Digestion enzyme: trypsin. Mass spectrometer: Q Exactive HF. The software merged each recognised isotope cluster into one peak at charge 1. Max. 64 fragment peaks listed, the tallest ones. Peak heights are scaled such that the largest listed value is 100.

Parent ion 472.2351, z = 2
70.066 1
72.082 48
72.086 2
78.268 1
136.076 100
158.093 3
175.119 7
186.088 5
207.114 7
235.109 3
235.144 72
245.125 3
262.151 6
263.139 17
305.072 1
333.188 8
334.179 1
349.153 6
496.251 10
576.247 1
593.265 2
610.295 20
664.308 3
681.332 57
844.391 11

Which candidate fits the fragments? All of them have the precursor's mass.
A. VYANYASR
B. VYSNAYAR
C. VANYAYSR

(A)
Matched b and y ions stand at 9 for A, 4 for B and 4 for C.

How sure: firm
Identified fragments: {"175.12": "y1", "262.15": "y2", "333.19": "y3", "496.25": "y4", "610.30": "y5", "681.33": "y6", "844.39": "y7", "263.14": "b2", "334.18": "b3", "158.09": "y1-NH3", "664.31": "b6-H2O", "235.14": "a2", "186.09": "internal AN", "207.11": "internal YA-CO", "235.11": "internal YA", "349.15": "internal YAN", "72.08": "V immonium", "136.08": "Y immonium"}